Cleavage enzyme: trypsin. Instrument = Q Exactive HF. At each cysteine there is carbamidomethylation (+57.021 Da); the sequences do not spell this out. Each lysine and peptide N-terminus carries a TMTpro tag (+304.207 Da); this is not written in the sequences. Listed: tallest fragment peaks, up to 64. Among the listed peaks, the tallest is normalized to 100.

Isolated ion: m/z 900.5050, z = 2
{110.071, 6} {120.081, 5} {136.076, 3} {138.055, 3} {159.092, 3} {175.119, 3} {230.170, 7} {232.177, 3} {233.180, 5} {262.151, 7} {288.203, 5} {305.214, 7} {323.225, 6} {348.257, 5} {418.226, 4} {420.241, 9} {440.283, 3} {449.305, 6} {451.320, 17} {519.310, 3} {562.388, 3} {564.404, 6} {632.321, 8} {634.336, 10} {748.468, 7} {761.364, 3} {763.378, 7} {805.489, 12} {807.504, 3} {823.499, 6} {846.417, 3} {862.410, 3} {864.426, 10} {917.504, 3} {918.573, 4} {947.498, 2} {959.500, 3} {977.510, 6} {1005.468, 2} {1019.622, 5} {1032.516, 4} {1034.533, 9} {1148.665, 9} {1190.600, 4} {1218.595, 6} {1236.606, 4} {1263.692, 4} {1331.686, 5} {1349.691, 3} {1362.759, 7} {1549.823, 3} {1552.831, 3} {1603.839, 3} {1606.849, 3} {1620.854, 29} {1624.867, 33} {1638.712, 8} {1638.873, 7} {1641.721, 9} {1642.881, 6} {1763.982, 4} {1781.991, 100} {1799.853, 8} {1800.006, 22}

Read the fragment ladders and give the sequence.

Since the precursor at m/z 900.5050 has charge 2+, its neutral mass is 1798.995 Da.

Series: y; read from: C-terminus; start: water plus a proton (19.018):
y1 451.320: +432.302 = K(+304.21)
y2 564.404: +113.084 = L/I
y4 823.499: +259.095 = a gap (could be C(+57.02) + V, or M + Q, in either order)
The gap from the last y ion to the whole peptide (MH+) is 976.50, which corresponds to an unassigned stretch

Stepping through the b ions from the N-terminus, beginning from a proton (1.007):
b1 420.241: +419.234 = D with the terminal +304.21
b2 519.310: +99.069 = V
b3 634.336: +115.026 = D
b4 763.378: +129.042 = E
b5 864.426: +101.048 = T
b6 977.510: +113.084 = L/I
b7 1034.533: +57.023 = G
b? 1236.606: +202.073 = a gap (could be A + M, or D + S, in either order)
b? 1349.691: +113.085 = L/I
Last b -> MH+ - H2O (whole peptide): 432.30 = K(+304.21)

Combined: DVDETLG[gap 202.073]LK. These steps give only the mass of each gap. Read L as L or I.

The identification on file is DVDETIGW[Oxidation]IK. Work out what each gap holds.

Gap 202.073 -> W[Oxidation] (202.074)
Whole peptide: calculated 1798.996 Da, measured 1798.995.

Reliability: 0.90
Fragment assignments: {"1800.01": "parent", "451.32": "y1", "805.49": "y4-H2O", "864.43": "b5", "634.34": "b3", "1034.53": "b7", "420.24": "b1", "1148.67": "y7-H2O", "305.21": "whole tag", "763.38": "b4", "1362.76": "y9-H2O", "748.47": "y3-H2O", "1218.60": "b8-H2O", "977.51": "b6", "564.40": "y2", "823.50": "y4", "1331.69": "b9-H2O", "1019.62": "y6-H2O", "1263.69": "y8-H2O", "1236.61": "b8", "959.50": "b6-H2O", "846.42": "b5-H2O", "519.31": "b2", "1349.69": "b9", "159.09": "imm(W)"}